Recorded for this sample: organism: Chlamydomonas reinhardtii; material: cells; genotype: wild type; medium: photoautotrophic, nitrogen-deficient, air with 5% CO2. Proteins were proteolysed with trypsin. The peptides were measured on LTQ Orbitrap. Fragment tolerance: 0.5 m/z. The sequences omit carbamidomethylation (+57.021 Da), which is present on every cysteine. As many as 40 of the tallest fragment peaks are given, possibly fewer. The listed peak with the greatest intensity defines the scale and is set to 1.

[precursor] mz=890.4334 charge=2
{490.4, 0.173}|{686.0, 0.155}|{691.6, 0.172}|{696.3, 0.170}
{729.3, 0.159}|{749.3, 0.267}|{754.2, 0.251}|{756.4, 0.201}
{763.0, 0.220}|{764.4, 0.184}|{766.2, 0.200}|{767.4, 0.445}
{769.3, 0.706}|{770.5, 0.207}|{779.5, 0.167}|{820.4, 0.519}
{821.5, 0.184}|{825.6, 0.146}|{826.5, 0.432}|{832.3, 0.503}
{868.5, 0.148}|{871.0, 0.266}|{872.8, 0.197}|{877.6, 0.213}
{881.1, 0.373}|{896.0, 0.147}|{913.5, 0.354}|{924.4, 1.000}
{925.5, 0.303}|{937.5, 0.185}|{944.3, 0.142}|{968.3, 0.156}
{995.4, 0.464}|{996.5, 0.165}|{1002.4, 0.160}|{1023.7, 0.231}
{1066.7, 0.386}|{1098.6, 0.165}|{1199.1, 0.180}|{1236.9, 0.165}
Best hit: EGSAGAAGLAAGPS[Phospho]LTTIR [55%]; else EGSAGAAGLAAGPSLTT[Phospho]IR [40%]; else EGSAGAAGLAAGPSLT[Phospho]TIR [5%]
Neutral mass: 1778.852 Da
Peak labels (first sequence): 490.4 -> y4, 696.3 -> b9-H2O, 754.2 -> y16(2+), 767.4 -> b10-H2O, 769.3 -> y7-H3PO4, 826.5 -> y8-H3PO4, 881.1 -> prec-H2O(2+), 913.5 -> b12, 924.4 -> y8, 925.5 -> y8 iso1, 995.4 -> y9, 996.5 -> y9 iso1, 1066.7 -> y10